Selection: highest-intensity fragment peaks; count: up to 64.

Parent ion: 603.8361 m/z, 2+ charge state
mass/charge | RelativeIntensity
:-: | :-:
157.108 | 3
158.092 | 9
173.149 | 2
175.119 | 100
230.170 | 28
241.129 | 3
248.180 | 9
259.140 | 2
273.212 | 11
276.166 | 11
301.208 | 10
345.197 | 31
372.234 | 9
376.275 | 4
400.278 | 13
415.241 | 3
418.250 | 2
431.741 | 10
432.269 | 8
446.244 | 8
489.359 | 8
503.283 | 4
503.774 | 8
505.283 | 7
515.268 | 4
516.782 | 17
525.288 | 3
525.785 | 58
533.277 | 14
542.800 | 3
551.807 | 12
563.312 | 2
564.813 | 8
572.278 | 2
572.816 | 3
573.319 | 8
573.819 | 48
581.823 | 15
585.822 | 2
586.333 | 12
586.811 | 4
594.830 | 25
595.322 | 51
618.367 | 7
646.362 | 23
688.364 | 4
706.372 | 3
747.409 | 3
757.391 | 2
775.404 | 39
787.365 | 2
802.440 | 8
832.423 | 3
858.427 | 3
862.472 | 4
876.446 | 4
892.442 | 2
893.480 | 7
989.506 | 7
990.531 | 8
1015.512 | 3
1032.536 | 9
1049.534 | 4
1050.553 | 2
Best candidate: [+229.1629]-DTSLETRR
Conf.: near certain, 98%
Elemental formula: C46[13C]4H88N15[15N]O18 | Calculated mass: 1205.6567 Da | Precursor error: +0.8 ppm | Bonds covered: 7 of 7 | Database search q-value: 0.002 | Taxon: Homo sapiens | Precursor neutral mass: 1205.658 Da | Residues whose order the peaks leave open: none
Fragment assignments: 175.119 (y1) | 595.322 (parent-NH3^2+) | 775.404 (b5) | 345.197 (b1) | 230.170 (cleaved tag) | 594.830 (parent-H2O^2+) | 646.362 (b4) | 516.782 (b7^2+) | 533.277 (b3) | 431.741 (y7^2+) | 158.092 (y1-NH3) | 432.269 (y3) | 446.244 (b2) | 618.367 (a4) | 505.283 (a3) | 876.446 (b6) | 862.472 (y7) | 515.268 (b3-H2O) | 747.409 (a5) | 157.108 (y1-H2O) | 415.241 (y3-NH3) | 757.391 (b5-H2O) | 418.250 (a2)

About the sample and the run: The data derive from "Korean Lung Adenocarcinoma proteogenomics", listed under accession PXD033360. Source organism: Homo sapiens. Experimental condition: material: lung tissue; clinical group: never-smoker lung adenocarcinoma without EGFR or ALK alteration; extract: tryptic peptides, high-pH reversed-phase fraction, global proteome; fraction: 15. The digestion used trypsin. Spectra from Q Exactive, fragmentation method HCD.